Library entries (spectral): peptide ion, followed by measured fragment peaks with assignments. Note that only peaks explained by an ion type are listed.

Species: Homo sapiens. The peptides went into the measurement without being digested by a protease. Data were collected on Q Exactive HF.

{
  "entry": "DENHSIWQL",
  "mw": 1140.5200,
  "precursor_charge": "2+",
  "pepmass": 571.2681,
  "mass_to_charge": [84.045, 86.097, 101.071, 110.072, 132.102, 159.092, 217.083, 242.150, 243.134, 260.161, 315.146, 441.691, 468.184, 496.179, 565.200, 583.210, 668.301, 678.286, 696.295, 854.379, 882.375],
  "I": [20, 57, 20, 12, 33, 70, 8, 32, 34, 15, 12, 22, 11, 17, 17, 34, 10, 93, 100, 25, 52],
  "annotation": ["immonium E-H2O", "immonium L/I", "immonium Q", "immonium H", "y1", "immonium W", "a2", "y2-H2O", "y2-NH3", "y2", "internal WQ", "b7++", "a4", "b4", "b5-H2O", "b5", "a6", "b6-H2O", "b6", "a7", "b7"]
}
Probability correct: 0.99

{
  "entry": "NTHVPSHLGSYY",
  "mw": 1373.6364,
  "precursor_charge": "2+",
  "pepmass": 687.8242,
  "mass_to_charge": [110.072, 136.076, 182.082, 209.140, 237.135, 335.147, 345.146, 353.158, 387.190, 452.226, 579.288, 886.458, 905.418, 923.428, 943.479, 1012.497, 1022.496, 1030.507, 1159.556, 1175.561, 1374.647],
  "I": [20, 52, 11, 9, 13, 10, 9, 39, 10, 30, 8, 11, 8, 100, 11, 28, 24, 21, 27, 11, 43],
  "annotation": ["immonium H", "immonium Y", "y1", "internal HV-CO", "internal HV", "b3-H2O", "y2", "b3", "b7++", "b4", "internal PSHLGS", "b8", "y8-H2O", "y8", "b9", "b10-H2O", "y9", "b10", "y10", "b11-H2O", "precursor"]
}
Probability correct: 0.99

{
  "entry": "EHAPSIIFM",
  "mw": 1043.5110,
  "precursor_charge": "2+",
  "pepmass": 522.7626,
  "mass_to_charge": [86.097, 104.053, 110.072, 120.081, 150.059, 209.104, 267.109, 297.127, 298.176, 320.135, 338.146, 504.219, 607.318, 617.304, 635.315, 748.397],
  "I": [53, 8, 3, 100, 23, 2, 11, 33, 5, 4, 23, 4, 4, 12, 19, 18],
  "annotation": ["immonium L/I", "immonium M", "immonium H", "immonium F", "y1", "internal HA", "b2", "y2", "internal PSI", "b3-H2O", "b3", "b5-H2O", "a6", "b6-H2O", "b6", "b7"]
}
Probability correct: 0.99

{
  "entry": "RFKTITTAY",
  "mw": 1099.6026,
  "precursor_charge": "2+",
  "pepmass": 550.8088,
  "mass_to_charge": [84.081, 86.097, 120.081, 136.076, 182.082, 253.119, 618.410, 646.404, 729.443, 747.450, 820.503, 830.491, 848.502],
  "I": [37, 100, 9, 46, 79, 25, 26, 22, 33, 16, 11, 9, 9],
  "annotation": ["immonium K-NH3", "immonium L/I", "immonium F", "immonium Y", "y1", "y2", "a5", "b5", "b6-H2O", "b6", "a7", "b7-H2O", "b7"]
}
Probability correct: 0.99

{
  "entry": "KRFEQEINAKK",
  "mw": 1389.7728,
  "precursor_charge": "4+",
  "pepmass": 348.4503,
  "mass_to_charge": [102.055, 120.081, 129.103, 130.087, 147.113, 173.626, 268.177, 272.648, 275.208, 346.245, 400.707, 407.228, 443.263, 460.289, 544.289, 672.348, 801.389, 818.415, 1245.657],
  "I": [34, 41, 87, 13, 25, 16, 20, 18, 17, 44, 18, 15, 30, 64, 24, 78, 100, 76, 24],
  "annotation": ["immonium E", "immonium F", "y1-H2O", "y1-NH3", "y1", "y3++", "b2-NH3", "b4-NH3++", "y2", "y3", "b6-H2O++", "y7-NH3++", "y4-NH3", "y4", "b4-NH3", "b5-NH3", "b6-NH3", "b6", "y10-NH3"]
}
Probability correct: 0.99